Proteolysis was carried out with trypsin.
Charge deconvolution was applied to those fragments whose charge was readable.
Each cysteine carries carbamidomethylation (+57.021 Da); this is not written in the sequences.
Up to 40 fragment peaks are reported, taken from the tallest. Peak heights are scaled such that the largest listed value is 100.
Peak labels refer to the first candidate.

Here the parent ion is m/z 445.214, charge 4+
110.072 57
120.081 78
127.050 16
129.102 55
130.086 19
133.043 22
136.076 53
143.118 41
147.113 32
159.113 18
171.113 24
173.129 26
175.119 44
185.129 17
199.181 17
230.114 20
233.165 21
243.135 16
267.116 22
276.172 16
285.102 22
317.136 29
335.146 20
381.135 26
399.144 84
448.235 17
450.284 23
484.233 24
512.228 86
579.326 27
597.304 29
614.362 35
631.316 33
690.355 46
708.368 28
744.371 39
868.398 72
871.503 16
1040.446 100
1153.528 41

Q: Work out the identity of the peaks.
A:
ion	m/z
y1 +K	147.113
y3 +FR	450.284
y4 +E	579.326
y5 +E	708.368
y6 +C	868.398
y8 +GD	1040.446
y9 +L	1153.528
y11^2 +LI	690.355
b2 +HM(ox)	285.102
b3 +N	399.144
b4 +L	512.228
y1-H2O	129.102
y1-NH3	130.086
b3-CH4SO	335.146
b3-H2O	381.135
a4	484.233
internal-LG-CO	143.118
internal-LG	171.113
imm. H	110.072
imm. F	120.081
imm. C(cam)	133.043

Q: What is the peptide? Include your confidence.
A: {"HM(ox)NLILGDCEEFRK": "99%"}

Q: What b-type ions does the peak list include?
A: b2, b3 and b4.

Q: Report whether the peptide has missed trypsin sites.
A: 1 found, after R13.

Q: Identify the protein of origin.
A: Sm protein B (LOC118273054, A0A2H1VQ91, Spodoptera frugiperda), residues 37 to 50.